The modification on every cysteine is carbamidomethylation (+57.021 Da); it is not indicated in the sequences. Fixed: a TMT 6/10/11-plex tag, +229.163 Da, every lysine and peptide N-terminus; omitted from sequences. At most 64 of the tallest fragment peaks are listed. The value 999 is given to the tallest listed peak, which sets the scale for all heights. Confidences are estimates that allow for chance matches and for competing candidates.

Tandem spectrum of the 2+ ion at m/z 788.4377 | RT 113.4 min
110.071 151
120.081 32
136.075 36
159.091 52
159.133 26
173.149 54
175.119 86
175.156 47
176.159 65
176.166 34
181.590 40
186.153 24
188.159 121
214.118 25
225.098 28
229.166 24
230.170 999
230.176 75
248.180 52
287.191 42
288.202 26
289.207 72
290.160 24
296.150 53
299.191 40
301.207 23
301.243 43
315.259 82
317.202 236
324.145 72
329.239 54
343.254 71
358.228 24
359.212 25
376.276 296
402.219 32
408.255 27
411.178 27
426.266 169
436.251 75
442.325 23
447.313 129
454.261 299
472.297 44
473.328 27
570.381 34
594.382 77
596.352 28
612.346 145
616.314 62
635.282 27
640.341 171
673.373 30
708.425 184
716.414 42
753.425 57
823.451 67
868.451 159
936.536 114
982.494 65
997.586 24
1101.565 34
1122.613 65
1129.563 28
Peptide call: SHWLDNFAK
How sure: 99%
Competing matches: none found
Mods: only the fixed ones | Explained intensity: 70% | Bond coverage: 8 of 8 | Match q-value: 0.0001 | Neutral mass: 1574.861 Da | Order not fixed by the main ion series: none
Matched peaks:
110.07 imm. H
120.08 imm. F
159.09 imm. W
230.17 whole tag
289.21 a1
296.15 HW-CO internal
317.20 b1
324.15 HW internal
376.28 y1
426.27 a2
436.25 b2-H2O
447.31 y2
454.26 b2
594.38 y3
612.35 a3
640.34 b3
708.43 y4
753.43 b4
823.45 y5
868.45 b5
936.54 y6
982.49 b6
1101.57 a7
1122.61 y7
1129.56 b7

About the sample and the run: Sample organism: Sus scrofa domesticus. Protein digestion was performed with trypsin. Mass spectrometer Orbitrap Fusion Lumos, fragmentation HCD.